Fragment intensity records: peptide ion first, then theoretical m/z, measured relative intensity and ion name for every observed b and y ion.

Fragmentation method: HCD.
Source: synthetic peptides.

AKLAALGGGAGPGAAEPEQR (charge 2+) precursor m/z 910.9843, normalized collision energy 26
175.1190 12 y1
200.1394 9 b2
303.1775 18 y2
313.2234 9 b3
384.2605 19 b4
455.2976 24 b5
529.2729 89 y4
568.3817 66 b6
625.4032 19 b7
627.2971 2 y14^2
658.3155 17 y5
682.4246 13 b8
729.3526 21 y6
739.4461 12 b9
754.8762 3 y17^2
800.3897 3 y7
810.4832 47 b10
811.4183 16 y18^2
867.5047 27 b11
875.4658 2 y19^2
954.4639 37 y9
1011.4854 66 y10
1021.5789 3 b13
1082.5225 17 y11
1092.6160 11 b14
1139.5439 20 y12
1163.6531 16 b15
1196.5654 32 y13
1253.5869 100 y14
1292.6957 47 b16
1366.6710 36 y15
1437.7081 19 y16
1508.7452 10 y17
1518.7911 3 b18

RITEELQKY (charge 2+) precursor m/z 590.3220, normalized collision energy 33
182.0812 8 y1
270.1924 2 b2
310.1761 33 y2
315.1663 2 b5^2
371.2401 2 b3
371.7083 1 b6^2
438.2347 2 y3
500.2827 16 b4
551.3188 1 y4
629.3253 77 b5
680.3614 1 y5
742.4094 67 b6
870.4680 100 b7
998.5629 5 b8

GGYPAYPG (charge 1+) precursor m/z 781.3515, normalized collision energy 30
173.0921 11 y2
278.1135 4 b3
336.1554 18 y3
375.1663 5 b4
446.2034 39 b5
504.2453 28 y5
609.2667 100 b6
667.3086 2 y6
706.3195 2 b7

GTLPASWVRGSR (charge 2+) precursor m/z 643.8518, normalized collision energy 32
159.0764 7 b2
175.1190 17 y1
262.1510 2 y2
272.1605 3 b3
319.1725 11 y3
369.2133 2 b4
380.7143 1 y6^2
424.2303 3 y7^2
475.2736 2 y4
508.2752 100 y9^2
527.2824 1 b6
556.7960 4 b11^2
564.8173 21 y10^2
574.3420 3 y5
615.3411 4 y11^2
760.4213 3 y6
812.4301 1 b8
847.4533 5 y7
918.4904 5 y8
968.5312 5 b9
1015.5432 25 y9
1112.5847 7 b11

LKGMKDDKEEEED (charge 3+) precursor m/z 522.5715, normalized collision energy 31
134.0448 66 y1
242.1863 19 b2
263.0874 10 y2
299.2078 2 b3
337.1887 4 b6^2
392.1300 3 y3
394.7022 4 b7^2
430.2483 4 b4
458.7497 3 b8^2
523.2710 100 b9^2
568.7331 11 y9^2
587.7922 7 b10^2
652.3135 34 b11^2
662.7641 72 y11^2
716.8348 29 b12^2
726.8116 39 y12^2
788.3971 5 b7
893.3370 4 y7
1008.3640 7 y8
1136.4590 3 y9

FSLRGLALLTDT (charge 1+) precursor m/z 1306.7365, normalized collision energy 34
235.1077 4 b2
336.1401 2 y3
348.1918 1 b3
504.2929 23 b4
561.3143 4 b5
674.3984 4 b6
745.4355 5 b7
858.5196 5 b8
959.5520 2 y9
971.6036 5 b9
1072.6514 8 b10
1187.6783 100 b11

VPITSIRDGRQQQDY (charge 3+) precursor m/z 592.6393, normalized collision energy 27
182.0812 5 y1
197.1284 15 b2
683.3289 13 y11^2
733.8528 100 y12^2
790.3948 72 y13^2
838.9212 62 y14^2

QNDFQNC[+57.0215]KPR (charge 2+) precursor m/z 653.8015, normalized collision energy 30
175.1190 14 y1
243.1088 17 b2
272.1717 100 y2
358.1357 18 b3
400.2667 20 y3
401.7031 5 y6^2
475.2373 39 y7^2
505.2041 7 b4
532.7507 18 y8^2
560.2973 27 y4
589.7722 20 y9^2
674.3403 63 y5
802.3988 53 y6
949.4672 43 y7
1064.4941 46 y8
1178.5371 11 y9

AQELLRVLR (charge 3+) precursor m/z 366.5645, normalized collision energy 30
175.1190 17 y1
200.1030 8 b2
272.1899 4 y4^2
288.2030 4 y2
328.7319 12 y5^2
385.2740 30 y6^2
387.2714 7 y3
449.7953 100 y7^2
513.8246 39 y8^2

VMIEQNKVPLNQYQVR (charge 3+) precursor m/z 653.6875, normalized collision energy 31
175.1190 4 y1
231.1162 29 b2
274.1874 2 y2
344.2002 4 b3
402.2459 5 y3
473.2428 2 b4
509.2774 14 y8^2
558.8116 1 y9^2
565.3093 12 y4
601.3014 2 b5
622.8591 2 y10^2
679.8806 3 y11^2
693.3679 9 y5
715.3444 2 b6
743.9099 4 y12^2
807.4108 23 y6
808.4312 16 y13^2
843.4393 7 b7
864.9732 17 y14^2
920.4948 7 y7
930.4935 5 y15^2
942.5077 8 b8
1017.5476 100 y8
1116.6160 13 y9
1244.7109 2 y10
1358.7539 2 y11

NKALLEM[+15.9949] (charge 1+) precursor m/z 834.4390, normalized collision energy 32
166.0532 31 y1
243.1452 43 b2
295.0958 30 y2
314.1823 69 b3
408.1799 29 y3
427.2664 100 b4
540.3504 65 b5
592.3011 18 y5
669.3930 40 b6

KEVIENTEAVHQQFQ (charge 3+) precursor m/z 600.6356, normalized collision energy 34
147.0764 100 y1
258.1448 11 b2
294.1448 14 y2
357.2133 17 b3
407.7189 3 b7^2
470.2973 19 b4
599.3399 19 b5
625.8224 18 b11^2
687.3209 5 y5
689.8517 42 b12^2
713.3828 14 b6
753.8810 40 b13^2
786.3893 4 y6
814.4305 14 b7
827.4152 9 b14^2
857.4265 7 y7
943.4731 5 b8
986.4690 3 y8
1014.5102 8 b9
1113.5786 13 b10
1250.6376 7 b11

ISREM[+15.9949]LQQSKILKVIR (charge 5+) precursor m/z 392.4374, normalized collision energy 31
175.1190 49 y1
194.1394 7 y3^2
201.1234 3 b2
258.1868 6 y4^2
288.2030 64 y2
314.7289 5 y5^2
317.1549 10 b5^2
357.2245 2 b3
371.2709 7 y6^2
387.2714 100 y3
435.3184 15 y7^2
478.8344 39 y8^2
486.2671 2 b4
515.3664 72 y4
542.8637 25 y9^2
606.8929 10 y10^2
609.3190 10 b10^2
628.4504 70 y5
633.3025 36 b5
663.4350 4 y11^2
665.8610 3 b11^2
741.5345 40 y6
746.3865 1 b6
869.6295 8 y7
956.6615 9 y8
1084.7201 1 y9

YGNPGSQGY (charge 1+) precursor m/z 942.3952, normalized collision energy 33
182.0812 3 y1
221.0921 3 b2
335.1350 13 b3
367.1612 4 y3
432.1878 2 b4
489.2092 4 b5
576.2413 5 b6
608.2675 100 y6
704.2998 9 b7
722.3104 3 y7
761.3213 3 b8